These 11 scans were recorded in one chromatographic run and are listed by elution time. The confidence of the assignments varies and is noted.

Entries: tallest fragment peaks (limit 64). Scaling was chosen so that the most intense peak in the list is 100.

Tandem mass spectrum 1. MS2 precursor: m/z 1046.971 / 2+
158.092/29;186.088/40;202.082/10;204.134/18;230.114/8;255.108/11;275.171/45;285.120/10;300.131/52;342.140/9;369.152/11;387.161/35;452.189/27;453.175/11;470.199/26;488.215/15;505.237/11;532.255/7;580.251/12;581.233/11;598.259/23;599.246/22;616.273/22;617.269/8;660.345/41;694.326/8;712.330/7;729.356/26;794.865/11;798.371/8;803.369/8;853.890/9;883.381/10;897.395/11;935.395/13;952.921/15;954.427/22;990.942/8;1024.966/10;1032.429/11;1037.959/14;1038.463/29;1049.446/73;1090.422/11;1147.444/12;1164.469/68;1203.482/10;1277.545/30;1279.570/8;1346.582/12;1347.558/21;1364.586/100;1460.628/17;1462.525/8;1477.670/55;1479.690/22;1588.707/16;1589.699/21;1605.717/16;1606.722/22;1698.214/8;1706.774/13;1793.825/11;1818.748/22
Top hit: [Carbamidomethyl]-GANSTQLSIDNC[Carbamidomethyl]DRNDAGK
Confidence: moderate
Alternatives: none
Peak labels:
- 158.092: a2
- 186.088: b2
- 202.082: internal NS
- 204.134: y2
- 230.114: internal TQ
- 275.171: y3
- 300.131: b3
- 369.152: b4-18
- 387.161: b4
- 470.199: b5-18
- 488.215: b5
- 598.259: b6-18
- 599.246: b6-17
- 616.273: b6
- 660.345: y6
- 712.330: b7-17
- 729.356: b7
- 794.865: y14-17^2
- 798.371: b8-18
- 803.369: y14^2
- 853.890: y15^2
- 897.395: y16^2
- 935.395: y8
- 954.427: y17^2
- 1032.429: y9-17
- 1037.959: p-18^2
- 1038.463: p-17^2
- 1049.446: y9
- 1147.444: y10-17
- 1164.469: y10
- 1277.545: y11
- 1346.582: y12-18
- 1347.558: y12-17
- 1364.586: y12
- 1460.628: y13-17
- 1477.670: y13
- 1588.707: y14-17
- 1589.699: b14
- 1605.717: y14
- 1606.722: y14 M+1
- 1706.774: y15
- 1793.825: y16
- 1818.748: b16

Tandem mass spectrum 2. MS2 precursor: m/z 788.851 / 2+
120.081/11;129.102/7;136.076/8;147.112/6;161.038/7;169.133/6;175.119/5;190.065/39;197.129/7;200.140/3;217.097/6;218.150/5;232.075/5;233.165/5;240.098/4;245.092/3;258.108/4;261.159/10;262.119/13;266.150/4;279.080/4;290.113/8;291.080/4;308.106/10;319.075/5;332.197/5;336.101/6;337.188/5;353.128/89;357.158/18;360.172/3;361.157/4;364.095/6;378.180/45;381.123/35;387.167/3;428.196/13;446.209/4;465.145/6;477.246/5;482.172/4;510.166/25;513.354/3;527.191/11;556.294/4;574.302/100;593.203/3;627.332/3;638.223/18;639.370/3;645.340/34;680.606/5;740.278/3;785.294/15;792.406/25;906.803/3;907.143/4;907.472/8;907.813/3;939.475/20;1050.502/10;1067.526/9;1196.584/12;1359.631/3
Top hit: [Carbamidomethyl]-C[Carbamidomethyl]YEQFFAPVC[Carbamidomethyl]AK
Confidence: moderate
Alternatives: none
Peak labels:
- 120.081: imm(F)
- 129.102: y1-18
- 136.076: imm(Y)
- 147.112: y1
- 169.133: internal PV-28
- 190.065: a1
- 197.129: internal PV
- 200.140: y2-18
- 218.150: y2
- 232.075: internal C[Carbamidomethyl]A
- 240.098: internal EQ-18
- 258.108: internal EQ
- 353.128: a2
- 357.158: internal PVC[Carbamidomethyl]
- 360.172: y3-18
- 361.157: y3-17
- 378.180: y3
- 381.123: b2
- 428.196: internal APVC[Carbamidomethyl]
- 477.246: y4
- 482.172: a3
- 510.166: b3
- 574.302: y5
- 638.223: b4
- 645.340: y6
- 785.294: b5
- 792.406: y7
- 939.475: y8
- 1050.502: y9-17
- 1067.526: y9
- 1196.584: y10
- 1359.631: y11

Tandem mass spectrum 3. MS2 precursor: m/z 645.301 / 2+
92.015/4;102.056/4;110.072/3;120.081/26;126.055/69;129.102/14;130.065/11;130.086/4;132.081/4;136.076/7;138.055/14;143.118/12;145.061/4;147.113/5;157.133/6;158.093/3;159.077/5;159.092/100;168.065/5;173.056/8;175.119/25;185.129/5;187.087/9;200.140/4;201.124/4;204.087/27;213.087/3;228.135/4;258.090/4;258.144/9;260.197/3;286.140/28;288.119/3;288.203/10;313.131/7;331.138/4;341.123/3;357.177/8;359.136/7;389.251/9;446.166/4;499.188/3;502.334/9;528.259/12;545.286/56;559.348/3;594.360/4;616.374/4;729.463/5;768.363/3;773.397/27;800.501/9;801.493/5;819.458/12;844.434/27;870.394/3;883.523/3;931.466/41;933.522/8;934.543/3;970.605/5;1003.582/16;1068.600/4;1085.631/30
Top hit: N[Deamidated]GWSAEVPC[Carbamidomethyl]LR
Confidence: very strong
Alternatives: none
Peak labels:
- 102.056: imm(E)
- 145.061: a2
- 158.093: y1-17
- 159.077: internal SA
- 159.092: imm(W)
- 173.056: b2
- 175.119: y1
- 258.090: internal PC[Carbamidomethyl]
- 288.119: internal SAE
- 288.203: y2
- 331.138: a3
- 341.123: b3-18
- 359.136: b3
- 446.166: b4
- 499.188: b5-18
- 528.259: y4-17
- 545.286: y4
- 773.397: y6
- 844.434: y7
- 931.466: y8

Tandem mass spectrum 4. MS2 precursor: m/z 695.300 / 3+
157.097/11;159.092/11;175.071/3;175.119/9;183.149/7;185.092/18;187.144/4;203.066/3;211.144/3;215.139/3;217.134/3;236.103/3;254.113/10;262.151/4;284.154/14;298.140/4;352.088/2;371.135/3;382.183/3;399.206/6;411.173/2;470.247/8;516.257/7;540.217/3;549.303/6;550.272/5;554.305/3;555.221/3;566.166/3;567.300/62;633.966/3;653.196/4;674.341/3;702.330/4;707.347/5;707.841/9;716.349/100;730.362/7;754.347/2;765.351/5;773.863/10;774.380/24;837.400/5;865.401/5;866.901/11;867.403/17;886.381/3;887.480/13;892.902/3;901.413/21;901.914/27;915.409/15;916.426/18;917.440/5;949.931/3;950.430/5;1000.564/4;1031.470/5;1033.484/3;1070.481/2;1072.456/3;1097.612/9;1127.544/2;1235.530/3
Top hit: SPS[Phospho]WDPFRDWYPAHSR
Confidence: very strong
Alternatives: none
Peak labels:
- 157.097: a2
- 159.092: imm(W)
- 175.119: y1
- 185.092: b2
- 254.113: b3-98
- 262.151: y2
- 284.154: y5^2
- 352.088: b3
- 382.183: y3-17
- 399.206: y3
- 470.247: y4
- 516.257: internal DPFR
- 550.272: y5-17
- 555.221: b5-98
- 566.166: internal PS[Phospho]WD
- 567.300: y5
- 653.196: b5
- 707.347: y11-18^2
- 707.841: y11-17^2
- 716.349: y11^2
- 730.362: y6
- 765.351: y12-17^2
- 773.863: y12^2
- 865.401: internal PFRDWY
- 866.901: y13^2
- 867.403: y13^2 M+1
- 901.413: y14-98^2
- 901.914: y14-98^2 M+1
- 949.931: y15-98^2
- 950.430: y15-98^2 M+1
- 1031.470: y8

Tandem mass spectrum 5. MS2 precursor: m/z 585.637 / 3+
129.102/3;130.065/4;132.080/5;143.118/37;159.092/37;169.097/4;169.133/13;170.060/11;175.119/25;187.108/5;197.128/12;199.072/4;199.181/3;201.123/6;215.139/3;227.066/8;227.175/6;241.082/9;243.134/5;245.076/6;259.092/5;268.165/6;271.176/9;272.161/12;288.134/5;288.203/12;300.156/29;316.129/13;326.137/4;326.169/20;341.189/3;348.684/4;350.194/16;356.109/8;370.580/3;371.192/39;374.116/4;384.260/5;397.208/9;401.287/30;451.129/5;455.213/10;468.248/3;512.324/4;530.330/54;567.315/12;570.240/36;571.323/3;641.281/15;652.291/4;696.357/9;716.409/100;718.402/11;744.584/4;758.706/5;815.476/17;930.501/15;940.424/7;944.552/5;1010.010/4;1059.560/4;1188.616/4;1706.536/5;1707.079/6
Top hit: [Carbamidomethyl]-LEAPVEEDVWEILR
Confidence: moderate
Alternatives: none
Peak labels:
- 143.118: a1
- 159.092: imm(W)
- 169.097: internal AP
- 169.133: internal PV-28
- 175.119: y1
- 197.128: internal PV
- 199.181: internal IL-28
- 215.139: internal EI-28
- 227.066: internal ED-18
- 227.175: internal IL
- 241.082: internal EE-18
- 243.134: internal EI
- 245.076: internal ED
- 259.092: internal EE
- 268.165: internal APV
- 271.176: y2-17
- 272.161: a2
- 288.134: internal WE-28
- 288.203: y2
- 300.156: b2
- 316.129: internal WE
- 326.169: internal PVE
- 350.194: y5-17^2
- 356.109: internal EED-18
- 371.192: b3
- 374.116: internal EED
- 384.260: y3-17
- 397.208: internal EAPV
- 401.287: y3
- 455.213: internal PVEE
- 468.248: b4
- 512.324: y4-18
- 530.330: y4
- 567.315: b5
- 570.240: internal PVEED
- 696.357: b6
- 716.409: y5
- 815.476: y6
- 930.501: y7
- 940.424: b8

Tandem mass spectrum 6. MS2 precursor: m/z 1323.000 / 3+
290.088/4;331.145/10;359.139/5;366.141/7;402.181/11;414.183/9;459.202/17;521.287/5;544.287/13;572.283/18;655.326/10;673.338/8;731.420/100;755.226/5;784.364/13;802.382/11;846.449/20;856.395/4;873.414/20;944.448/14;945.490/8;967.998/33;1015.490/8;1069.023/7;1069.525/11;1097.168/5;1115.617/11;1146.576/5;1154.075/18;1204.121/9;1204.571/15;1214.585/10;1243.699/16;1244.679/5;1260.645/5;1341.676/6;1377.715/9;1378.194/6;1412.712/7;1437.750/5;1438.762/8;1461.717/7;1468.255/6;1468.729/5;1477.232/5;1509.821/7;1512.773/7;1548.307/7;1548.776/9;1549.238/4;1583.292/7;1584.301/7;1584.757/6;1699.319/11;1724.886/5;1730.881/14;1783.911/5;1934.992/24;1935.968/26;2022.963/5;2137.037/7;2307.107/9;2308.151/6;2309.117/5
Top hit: [Carbamidomethyl]-ALC[Carbamidomethyl]GLTEAAAQAAYLVGISDPNSQAGHQGLVDPIQFAR
Confidence: moderate
Alternatives: none
Peak labels:
- 331.145: internal LC[Carbamidomethyl]G
- 402.181: b3
- 459.202: b4
- 521.287: y4
- 544.287: a5
- 572.283: b5
- 655.326: b6-18
- 673.338: b6
- 731.420: y6
- 784.364: b7-18
- 802.382: b7
- 846.449: y7
- 873.414: b8
- 944.448: b9
- 967.998: y18^2
- 1015.490: b10
- 1069.023: y20^2
- 1069.525: y20^2 M+1
- 1115.617: y10
- 1154.075: y22^2
- 1214.585: b12
- 1243.699: y11
- 1341.676: y25^2
- 1412.712: y27^2
- 1437.750: y13
- 1438.762: y13 M+1
- 1468.255: y28-17^2
- 1583.292: y31^2
- 1934.992: y18
- 2137.037: y20
- 2307.107: y22

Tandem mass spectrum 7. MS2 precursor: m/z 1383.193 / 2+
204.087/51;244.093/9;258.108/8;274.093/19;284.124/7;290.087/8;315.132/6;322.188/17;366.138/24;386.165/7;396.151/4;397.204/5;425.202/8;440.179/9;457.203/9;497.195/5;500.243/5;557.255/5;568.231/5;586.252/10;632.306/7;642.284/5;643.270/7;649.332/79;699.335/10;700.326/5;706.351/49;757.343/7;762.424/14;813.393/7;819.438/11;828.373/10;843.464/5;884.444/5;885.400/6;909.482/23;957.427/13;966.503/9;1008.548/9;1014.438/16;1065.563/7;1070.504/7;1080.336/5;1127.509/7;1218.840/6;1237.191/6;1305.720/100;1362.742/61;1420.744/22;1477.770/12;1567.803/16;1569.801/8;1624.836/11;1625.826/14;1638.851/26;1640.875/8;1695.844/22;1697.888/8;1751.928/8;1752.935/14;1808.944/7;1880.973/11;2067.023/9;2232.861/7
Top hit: AADQAELE[Carbamidomethyl]EIAFDPSLVFIPTEFR
Confidence: moderate
Alternatives: AADQAELEE[Carbamidomethyl]IAFDPSLVFIPTEFR [very weak]
Peak labels for the first candidate:
- 244.093: internal DQ
- 258.108: b3
- 315.132: internal ADQ
- 322.188: y2
- 386.165: b4
- 440.179: b5-17
- 457.203: b5
- 568.231: b6-18
- 586.252: b6
- 632.306: y5-17
- 649.332: y5
- 699.335: b7
- 762.424: y6
- 885.400: b8
- 909.482: y7
- 1008.548: y8
- 1014.438: b9
- 1127.509: b10
- 1305.720: y11
- 1420.744: y12
- 1567.803: y13
- 1638.851: y14
- 1751.928: y15
- 1752.935: y15 M+1
- 1880.973: y16
- 2067.023: y17

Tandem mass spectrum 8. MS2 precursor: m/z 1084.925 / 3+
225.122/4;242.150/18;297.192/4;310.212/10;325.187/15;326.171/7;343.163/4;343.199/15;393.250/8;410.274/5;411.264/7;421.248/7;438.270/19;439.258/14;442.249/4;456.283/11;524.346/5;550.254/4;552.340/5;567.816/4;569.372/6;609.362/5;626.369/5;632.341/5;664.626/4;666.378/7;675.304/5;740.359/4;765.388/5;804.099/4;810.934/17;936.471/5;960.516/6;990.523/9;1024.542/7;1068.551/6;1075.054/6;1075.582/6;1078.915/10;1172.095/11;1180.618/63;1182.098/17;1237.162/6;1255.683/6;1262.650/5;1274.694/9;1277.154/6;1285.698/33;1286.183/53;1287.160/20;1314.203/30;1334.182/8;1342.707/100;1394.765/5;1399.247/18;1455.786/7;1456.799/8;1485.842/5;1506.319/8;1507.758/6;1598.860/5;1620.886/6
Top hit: QLTLLGGPIPNTGAALDFVLRDILTE[Carbamidomethyl]SAGSR
Confidence: very weak
Alternatives: none
Peak labels:
- 225.122: b2-17
- 242.150: b2
- 325.187: b3-18
- 326.171: b3-17
- 343.199: b3
- 438.270: b4-18
- 439.258: b4-17
- 456.283: b4
- 552.340: b5-17
- 569.372: b5
- 609.362: b6-17
- 666.378: b7-17
- 810.934: y14^2
- 960.516: y17^2
- 990.523: y9
- 1024.542: y19^2
- 1075.054: y20^2
- 1078.915: p-18^3
- 1172.095: y22-17^2
- 1180.618: y22^2
- 1237.162: y23^2
- 1277.154: y24-17^2
- 1285.698: y24^2
- 1314.203: y25^2
- 1334.182: y26-17^2
- 1342.707: y26^2
- 1399.247: y27^2
- 1455.786: y28^2
- 1456.799: y13-17
- 1506.319: y29^2
- 1620.886: y14

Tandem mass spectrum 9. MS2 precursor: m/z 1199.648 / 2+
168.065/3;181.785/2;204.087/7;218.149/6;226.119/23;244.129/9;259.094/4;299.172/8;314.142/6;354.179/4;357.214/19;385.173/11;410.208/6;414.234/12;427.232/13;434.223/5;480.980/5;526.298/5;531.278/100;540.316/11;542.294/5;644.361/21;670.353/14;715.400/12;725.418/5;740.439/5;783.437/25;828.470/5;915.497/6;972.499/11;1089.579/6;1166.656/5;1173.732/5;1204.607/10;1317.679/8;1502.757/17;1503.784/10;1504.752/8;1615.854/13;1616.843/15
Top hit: [Carbamyl]-TVLGQQILGQLDSSSLALPSEAK
Confidence: strong
Alternatives: none
Peak labels:
- 218.149: y2
- 226.119: b2-18
- 244.129: b2
- 299.172: internal LGQ
- 357.214: b3
- 385.173: internal PSEA
- 414.234: b4
- 427.232: internal LGQQ
- 434.223: y4
- 531.278: y5
- 542.294: b5
- 644.361: y6
- 670.353: b6
- 715.400: y7
- 783.437: b7
- 1089.579: y11
- 1204.607: y12
- 1317.679: y13
- 1502.757: y15
- 1615.854: y16

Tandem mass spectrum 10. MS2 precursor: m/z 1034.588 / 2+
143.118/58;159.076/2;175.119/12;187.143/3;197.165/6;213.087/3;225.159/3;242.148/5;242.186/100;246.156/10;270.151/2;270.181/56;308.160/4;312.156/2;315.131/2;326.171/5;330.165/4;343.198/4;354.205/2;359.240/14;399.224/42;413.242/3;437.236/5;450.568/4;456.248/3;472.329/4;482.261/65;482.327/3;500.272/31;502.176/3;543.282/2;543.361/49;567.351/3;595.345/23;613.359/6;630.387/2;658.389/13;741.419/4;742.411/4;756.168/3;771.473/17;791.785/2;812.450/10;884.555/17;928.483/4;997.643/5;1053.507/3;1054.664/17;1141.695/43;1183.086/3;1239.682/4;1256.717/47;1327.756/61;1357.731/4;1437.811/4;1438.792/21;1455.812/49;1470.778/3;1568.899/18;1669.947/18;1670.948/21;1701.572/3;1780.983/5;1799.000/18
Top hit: [Carbamidomethyl]-LVETLQADSGLLLDALLAR
Confidence: moderate
Alternatives: none
Peak labels:
- 143.118: a1
- 175.119: y1
- 242.186: a2
- 246.156: y2
- 270.181: b2
- 312.156: internal VET-18
- 315.131: internal QAD
- 330.165: internal VET
- 343.198: internal TLQ
- 359.240: y3
- 399.224: b3
- 413.242: internal LLDA
- 472.329: y4
- 482.261: b4-18
- 500.272: b4
- 543.361: y5
- 595.345: b5-18
- 613.359: b5
- 658.389: y6
- 741.419: b6
- 771.473: y7
- 812.450: b7
- 884.555: y8
- 997.643: y9
- 1054.664: y10
- 1141.695: y11
- 1239.682: y12-17
- 1256.717: y12
- 1327.756: y13
- 1437.811: y14-18
- 1438.792: y14-17
- 1455.812: y14
- 1568.899: y15
- 1669.947: y16
- 1670.948: y16 M+1
- 1780.983: y17-18
- 1799.000: y17

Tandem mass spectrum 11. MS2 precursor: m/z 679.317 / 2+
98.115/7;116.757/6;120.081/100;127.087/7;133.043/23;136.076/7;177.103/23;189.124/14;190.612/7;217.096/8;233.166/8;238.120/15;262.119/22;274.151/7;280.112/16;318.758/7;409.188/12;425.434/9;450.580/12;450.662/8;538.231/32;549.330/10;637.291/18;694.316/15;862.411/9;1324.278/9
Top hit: [Carbamidomethyl]-FGFEVGPAC[Carbamidomethyl]FLG
Confidence: moderate
Alternatives: none
Peak labels:
- 120.081: imm(F)
- 133.043: imm(C(cam))
- 177.103: a1
- 189.124: y2
- 262.119: b2
- 409.188: b3
- 538.231: b4
- 694.316: b6
- 862.411: b8

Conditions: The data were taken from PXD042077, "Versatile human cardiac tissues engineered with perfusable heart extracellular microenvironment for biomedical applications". The sample originates from Sus scrofa domesticus. Conditions of this sample: material: decellularized heart extracellular matrix hydrogel. Proteolysis: trypsin. Setup: Q Exactive HF, HCD.